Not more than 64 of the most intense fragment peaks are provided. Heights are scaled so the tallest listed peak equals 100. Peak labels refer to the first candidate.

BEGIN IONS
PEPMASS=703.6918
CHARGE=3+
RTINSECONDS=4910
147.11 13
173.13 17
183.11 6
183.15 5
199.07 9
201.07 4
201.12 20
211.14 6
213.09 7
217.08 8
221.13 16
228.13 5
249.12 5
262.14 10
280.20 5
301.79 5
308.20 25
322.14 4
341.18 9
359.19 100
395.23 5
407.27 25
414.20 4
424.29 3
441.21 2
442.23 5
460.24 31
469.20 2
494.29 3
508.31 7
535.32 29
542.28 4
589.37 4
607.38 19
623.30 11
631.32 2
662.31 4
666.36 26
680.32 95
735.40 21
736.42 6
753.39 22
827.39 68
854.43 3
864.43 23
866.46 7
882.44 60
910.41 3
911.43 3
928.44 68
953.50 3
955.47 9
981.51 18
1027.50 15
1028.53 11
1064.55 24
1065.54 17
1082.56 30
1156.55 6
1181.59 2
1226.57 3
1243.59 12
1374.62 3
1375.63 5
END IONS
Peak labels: 147.11 y1, 262.14 y2, 359.19 y3, 460.24 y4, 623.30 y5, 680.32 y6, 827.39 y7, 414.20 y7^2, 928.44 y8, 1027.50 y9, 1156.55 y10, 1243.59 y11, 1374.62 y12, 201.12 b2, 395.23 b4, 508.31 b5, 607.38 b6, 953.50 b9, 1082.56 b10, 341.18 y3-H2O, 442.23 y4-H2O, 662.31 y6-H2O, 1226.57 y11-NH3, 183.11 b2-H2O, 589.37 b6-H2O, 1064.55 b10-H2O, 1065.54 b10-NH3, 173.13 a2, 183.15 int PI-CO, 199.07 int SE-H2O, 211.14 int PI, 213.09 int PD, 217.08 int SE, 221.13 int TF-CO, 228.13 int VQ, 249.12 int TF, 308.20 int PPI, 322.14 int GYT, 407.27 int PPIV, 469.20 int TFGY, 535.32 int PPIVQ, 666.36 int PPIVQM
Shortlist:
- LSPPIVQMSEVTFGYTPDK (very strong)
Chemical formula: C96H149N21O30S | Calculated monoisotopic mass: 2108.0500 Da | Explained intensity: 78% | Cleavages seen: 16 of 18 | Protein's organism: Sordaria macrospora | Neutral mass: 2108.054 Da

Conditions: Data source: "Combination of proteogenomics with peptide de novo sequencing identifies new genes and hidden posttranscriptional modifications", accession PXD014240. Source organism: Sordaria macrospora. Conditions of this sample: strain: R19027 (wild type); genotype: wild type; genome: PRJNA391581; material: mycelium; time: 7 days; medium: BMM liquid medium; method: trypsin digestion, pH 8. Protease for the digest: trypsin.